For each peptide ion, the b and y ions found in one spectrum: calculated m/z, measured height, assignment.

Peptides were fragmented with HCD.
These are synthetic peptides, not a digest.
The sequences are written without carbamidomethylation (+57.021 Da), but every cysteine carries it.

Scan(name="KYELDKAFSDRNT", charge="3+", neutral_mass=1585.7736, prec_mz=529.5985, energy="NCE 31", mz_array=np.array([120.0655, 292.1656, 370.1721, 390.2096, 405.6907, 421.2082, 424.7292, 469.7382, 498.2635, 505.2365, 527.2516, 534.2922, 583.7936, 592.2686, 648.3149, 649.3192, 677.3435, 729.8466, 739.3369, 777.4141, 810.3741, 848.4512, 938.4690, 1053.4960, 1166.5801]), intensity_array=np.array([31.3, 13.4, 4.5, 14.9, 3.0, 10.5, 16.4, 14.9, 13.4, 16.4, 10.5, 6.0, 22.4, 77.6, 47.8, 40.3, 7.5, 100.0, 86.6, 13.4, 50.8, 4.5, 6.0, 6.0, 4.5]), ion=["y1", "b2", "y6^2", "y3", "y7^2", "b3", "b7^2", "y8^2", "b8^2", "y4", "y9^2", "b4", "y10^2", "y5", "y11^2", "b5", "b11^2", "y12^2", "y6", "b6", "y7", "b7", "y8", "y9", "y10"])

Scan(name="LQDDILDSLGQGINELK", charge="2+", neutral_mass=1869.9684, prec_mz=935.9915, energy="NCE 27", mz_array=np.array([147.1128, 242.1499, 260.1969, 357.1768, 389.2395, 472.2038, 503.2824, 585.2878, 616.3665, 673.3879, 698.3719, 801.4465, 813.3989, 858.4680, 879.4494, 900.4309, 971.5520, 1013.5150, 1058.5841, 1070.5364, 1173.6110, 1198.5950, 1255.6165, 1286.6951, 1368.7006, 1399.7792, 1514.8060, 1611.7860, 1629.8330, 1724.8701]), intensity_array=np.array([10.0, 43.0, 14.0, 17.0, 6.0, 55.0, 35.0, 41.0, 5.0, 38.0, 14.0, 13.0, 16.0, 100.0, 5.0, 11.0, 30.0, 9.0, 59.0, 3.0, 94.0, 4.0, 2.0, 99.0, 4.0, 15.0, 13.0, 5.0, 44.0, 2.0]), ion=["y1", "b2", "y2", "b3", "y3", "b4", "y4", "b5", "y5", "y6", "b6", "y7", "b7", "y8", "y16^2", "b8", "y9", "b9", "y10", "b10", "y11", "b11", "b12", "y12", "b13", "y13", "y14", "b15", "y15", "b16"])

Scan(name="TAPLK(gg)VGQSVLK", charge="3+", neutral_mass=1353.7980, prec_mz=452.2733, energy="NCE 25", mz_array=np.array([147.1128, 173.0921, 260.1969, 270.1448, 359.2653, 365.7265, 446.2973, 486.7955, 543.3375, 574.3559, 591.8639, 625.3668, 627.3824, 631.3774, 730.4457, 972.5837]), intensity_array=np.array([4.0, 21.0, 3.0, 1.0, 1.0, 1.0, 5.0, 5.0, 5.0, 3.0, 100.0, 3.0, 3.0, 19.0, 10.0, 5.0]), ion=["y1", "b2", "y2", "b3", "y3", "y7^2", "y4", "y8^2", "y9^2", "y5", "y10^2", "b5", "y11^2", "y6", "y7", "y8"])

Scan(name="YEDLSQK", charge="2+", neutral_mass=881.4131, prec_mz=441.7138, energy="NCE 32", mz_array=np.array([147.1128, 275.1714, 293.1132, 362.2034, 408.1401, 475.2875, 590.3144, 719.3570]), intensity_array=np.array([18.5, 18.5, 22.2, 59.3, 18.5, 33.3, 100.0, 85.2]), ion=["y1", "y2", "b2", "y3", "b3", "y4", "y5", "y6"])

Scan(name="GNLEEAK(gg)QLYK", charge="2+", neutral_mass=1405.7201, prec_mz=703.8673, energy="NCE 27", mz_array=np.array([147.1128, 172.0717, 285.1557, 310.1761, 414.1983, 423.2602, 497.2718, 543.2409, 551.3188, 561.7931, 614.2780, 618.3351, 675.3566, 793.4567, 856.4159, 864.4938, 984.4745, 993.5364, 1097.5586, 1122.5790, 1235.6631, 1260.6219]), intensity_array=np.array([27.0, 60.0, 35.0, 42.0, 9.0, 16.0, 5.0, 5.0, 32.0, 8.0, 6.0, 31.0, 14.0, 34.0, 11.0, 63.0, 6.0, 100.0, 13.0, 87.0, 16.0, 15.0]), ion=["y1", "b2", "b3", "y2", "b4", "y3", "y7^2", "b5", "y4", "y8^2", "b6", "y9^2", "y10^2", "y5", "b7", "y6", "b8", "y7", "b9", "y8", "y9", "b10"])

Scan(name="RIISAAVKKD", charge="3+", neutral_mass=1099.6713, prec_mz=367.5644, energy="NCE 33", mz_array=np.array([134.0448, 245.1552, 262.1397, 270.1924, 280.6738, 316.1923, 359.7083, 383.2765, 390.2347, 470.3085, 489.3031, 541.3456, 560.3402, 612.3828, 631.3774, 711.4512, 718.4094, 839.5461]), intensity_array=np.array([8.0, 9.0, 87.0, 100.0, 14.0, 5.0, 4.0, 76.0, 69.0, 84.0, 30.0, 73.0, 35.0, 33.0, 10.0, 6.0, 7.0, 4.0]), ion=["y1", "y4^2", "y2", "b2", "y5^2", "y6^2", "y7^2", "b3", "y3", "b4", "y4", "b5", "y5", "b6", "y6", "b7", "y7", "b8"])

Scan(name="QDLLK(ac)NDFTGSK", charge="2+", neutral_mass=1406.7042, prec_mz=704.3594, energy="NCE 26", mz_array=np.array([147.1128, 234.1448, 244.0928, 291.1663, 357.1768, 392.2140, 435.2218, 469.7325, 470.2609, 526.2745, 539.2824, 582.8166, 640.3665, 654.3093, 754.4094, 768.3522, 869.4363, 938.4578, 1016.5048, 1051.5419, 1117.5524, 1164.6259, 1261.6060, 1279.6528]), intensity_array=np.array([7.0, 5.0, 27.0, 18.0, 37.0, 17.0, 1.0, 12.0, 19.0, 23.0, 14.0, 14.0, 6.0, 18.0, 1.0, 92.0, 2.0, 100.0, 1.0, 45.0, 1.0, 25.0, 1.0, 7.0]), ion=["y1", "y2", "b2", "y3", "b3", "y4", "b7^2", "y8^2", "b4", "y9^2", "y5", "y10^2", "b5", "y6", "b6", "y7", "b7", "y8", "b8", "y9", "b9", "y10", "b11", "y11"])

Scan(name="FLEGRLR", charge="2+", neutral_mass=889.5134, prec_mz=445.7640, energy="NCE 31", mz_array=np.array([175.1190, 251.1664, 261.1598, 288.2030, 315.6877, 372.2298, 390.2024, 501.3256, 603.3250, 630.3682, 716.4090, 743.4523]), intensity_array=np.array([80.8, 100.0, 54.8, 28.8, 21.9, 52.1, 9.6, 26.0, 37.0, 56.2, 17.8, 19.2]), ion=["y1", "y4^2", "b2", "y2", "y5^2", "y6^2", "b3", "y4", "b5", "y5", "b6", "y6"])

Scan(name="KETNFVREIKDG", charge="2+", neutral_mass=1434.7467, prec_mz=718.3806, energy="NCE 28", mz_array=np.array([191.0663, 258.1448, 319.1612, 359.1925, 432.2453, 473.2354, 502.7616, 559.3036, 561.2878, 589.8118, 620.3038, 623.3511, 654.3331, 680.8646, 717.3890, 816.4574, 875.4734, 963.5258, 1004.5160, 1077.5687, 1117.6000, 1178.6165, 1307.6591]), intensity_array=np.array([2.0, 11.0, 34.0, 6.0, 8.0, 3.0, 7.0, 20.0, 3.0, 18.0, 3.0, 100.0, 21.0, 85.0, 15.0, 15.0, 4.0, 13.0, 11.0, 14.0, 26.0, 38.0, 16.0]), ion=["y2", "b2", "y3", "b3", "y4", "b4", "b8^2", "b9^2", "y5", "y10^2", "b5", "b10^2", "y11^2", "b11^2", "y6", "y7", "b7", "y8", "b8", "y9", "b9", "y10", "y11"])

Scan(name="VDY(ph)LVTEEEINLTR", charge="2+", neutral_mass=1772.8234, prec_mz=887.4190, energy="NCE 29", mz_array=np.array([175.1190, 215.1026, 276.1666, 389.2507, 458.1323, 503.2936, 571.2164, 616.3777, 670.2848, 745.4203, 771.3325, 874.4629, 1003.5055, 1029.4176, 1104.5531, 1203.6216, 1316.7056, 1559.7352]), intensity_array=np.array([5.0, 4.0, 5.0, 4.0, 61.0, 14.0, 53.0, 9.0, 11.0, 12.0, 3.0, 24.0, 26.0, 1.0, 100.0, 36.0, 8.0, 3.0]), ion=["y1", "b2", "y2", "y3", "b3", "y4", "b4", "y5", "b5", "y6", "b6", "y7", "y8", "b8", "y9", "y10", "y11", "y12"])

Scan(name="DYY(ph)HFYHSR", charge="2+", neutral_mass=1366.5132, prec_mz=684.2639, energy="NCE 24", mz_array=np.array([175.1190, 262.1510, 279.0975, 399.2099, 423.7039, 522.1272, 545.2188, 562.2732, 626.7504, 659.1861, 709.3416, 806.2545, 846.4006, 969.3179, 1089.4302, 1106.3768]), intensity_array=np.array([15.0, 31.0, 7.0, 34.0, 28.0, 22.0, 60.0, 49.0, 100.0, 35.0, 49.0, 29.0, 40.0, 31.0, 16.0, 16.0]), ion=["y1", "y2", "b2", "y3", "y6^2", "b3", "y7^2", "y4", "y8^2", "b4", "y5", "b5", "y6", "b6", "y7", "b7"])

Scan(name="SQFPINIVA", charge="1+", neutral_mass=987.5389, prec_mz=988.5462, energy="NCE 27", mz_array=np.array([216.0979, 363.1663, 460.2191, 573.3031, 626.3872, 687.3461, 773.4556, 800.4301, 899.4985]), intensity_array=np.array([11.0, 16.0, 10.0, 13.0, 70.0, 14.0, 31.0, 100.0, 33.0]), ion=["b2", "b3", "b4", "b5", "y6", "b6", "y7", "b7", "b8"])